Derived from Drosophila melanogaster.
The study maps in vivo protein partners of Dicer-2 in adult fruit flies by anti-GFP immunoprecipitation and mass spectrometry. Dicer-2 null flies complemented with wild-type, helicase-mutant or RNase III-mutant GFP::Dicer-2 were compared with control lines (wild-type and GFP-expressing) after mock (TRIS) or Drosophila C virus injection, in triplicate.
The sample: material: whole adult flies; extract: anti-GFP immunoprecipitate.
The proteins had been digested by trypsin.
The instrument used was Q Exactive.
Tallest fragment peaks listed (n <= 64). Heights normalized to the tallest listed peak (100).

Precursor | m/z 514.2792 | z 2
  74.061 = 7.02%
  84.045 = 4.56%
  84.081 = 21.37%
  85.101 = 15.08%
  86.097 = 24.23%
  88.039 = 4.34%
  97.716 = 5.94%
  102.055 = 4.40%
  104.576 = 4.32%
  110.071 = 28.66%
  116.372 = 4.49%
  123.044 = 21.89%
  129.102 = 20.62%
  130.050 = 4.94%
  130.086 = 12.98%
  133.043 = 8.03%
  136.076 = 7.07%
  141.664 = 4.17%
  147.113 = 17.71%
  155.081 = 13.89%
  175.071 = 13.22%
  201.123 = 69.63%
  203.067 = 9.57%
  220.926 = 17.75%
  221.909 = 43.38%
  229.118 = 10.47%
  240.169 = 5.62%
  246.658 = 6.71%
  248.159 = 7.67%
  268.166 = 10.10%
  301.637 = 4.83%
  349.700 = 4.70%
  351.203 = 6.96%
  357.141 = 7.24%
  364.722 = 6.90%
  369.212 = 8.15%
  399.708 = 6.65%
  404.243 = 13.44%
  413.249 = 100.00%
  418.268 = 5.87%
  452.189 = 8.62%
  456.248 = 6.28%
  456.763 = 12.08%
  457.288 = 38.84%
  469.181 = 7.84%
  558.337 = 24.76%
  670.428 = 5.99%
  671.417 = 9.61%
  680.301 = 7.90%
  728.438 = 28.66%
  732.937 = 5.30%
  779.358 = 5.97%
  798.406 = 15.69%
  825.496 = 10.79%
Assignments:
- imm(T), 74.061
- imm(K-NH3), 84.081
- imm(L/I), 86.097
- a1, 88.039
- y1-H2O, 129.102
- y1-NH3, 130.086
- y1, 147.113
- internal-PG, 155.081
- a2, 175.071
- b2, 203.067
- internal-PGL, 268.166
- b4, 357.141
- y7 2+, 364.722
- internal-PGLT, 369.212
- y8-H2O 2+, 404.243
- y8 2+, 413.249
- y9 2+, 456.763
- y4, 457.288
- y5, 558.337
- y6, 671.417
- y7, 728.438
- y8, 825.496
Ranked matches:
1) DSPGLTPGRK - 99%
Modifications: none
Molecular formula: C43H74N14O15
Calculated mass: 1026.5458 Da
Organism: Drosophila melanogaster
Order taken from the database: P7-R9